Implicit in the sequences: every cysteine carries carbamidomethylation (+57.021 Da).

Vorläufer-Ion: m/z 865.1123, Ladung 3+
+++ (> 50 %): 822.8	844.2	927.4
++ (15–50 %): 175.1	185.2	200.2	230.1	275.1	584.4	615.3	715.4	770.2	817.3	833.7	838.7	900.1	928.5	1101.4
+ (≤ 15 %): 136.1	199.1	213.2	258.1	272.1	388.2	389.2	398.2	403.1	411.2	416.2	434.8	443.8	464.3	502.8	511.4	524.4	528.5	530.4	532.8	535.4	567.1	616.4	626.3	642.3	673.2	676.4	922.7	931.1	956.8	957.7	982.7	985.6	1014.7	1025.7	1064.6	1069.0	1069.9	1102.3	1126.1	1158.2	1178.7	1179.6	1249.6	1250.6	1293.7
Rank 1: RGELPM[Oxidation]SVVM[Oxidation]VIANHPDLAEQVR
ID confidence: 99%
Molecular formula: C110H185N33O35S2
Theoretical neutral mass: 2592.3152 Da
Precursor error: -0.1 ppm
Bonds covered: 10 of 22
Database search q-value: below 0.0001
Protein match: Formyltetrahydrofolate deformylase (purU, I7FIK2)
Location: 171-193
Labelled peaks: [(175.1, "y1"), (443.8, "b8(2+)"), (464.3, "y8(2+)"), (532.8, "y9(2+)"), (567.1, "b10(2+)"), (584.4, "y5-H2O"), (673.2, "b12(2+) or y12-H2O(2+)"), (715.4, "y6"), (927.4, "y8"), (928.5, "y8 13C"), (931.1, "b17-H2O(2+)"), (985.6, "b9"), (1064.6, "y9"), (1126.1, "y20(2+)"), (1178.7, "y10"), (1179.6, "y10 13C"), (1249.6, "y11"), (1250.6, "y11 13C")]

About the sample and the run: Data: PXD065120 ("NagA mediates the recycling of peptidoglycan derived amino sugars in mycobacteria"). Sample source (organism): Mycolicibacterium smegmatis. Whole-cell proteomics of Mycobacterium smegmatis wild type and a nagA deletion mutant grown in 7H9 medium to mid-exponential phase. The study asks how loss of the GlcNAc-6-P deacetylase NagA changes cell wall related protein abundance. Recorded for this sample: material: whole cells; medium: Middlebrook 7H9; time: mid-exponential phase (OD600 0.8); genotype: nagA deletion mutant. Protein digestion was performed with trypsin. The peptides were measured on Orbitrap Fusion. Expect fragment mass errors of up to 0.5 m/z.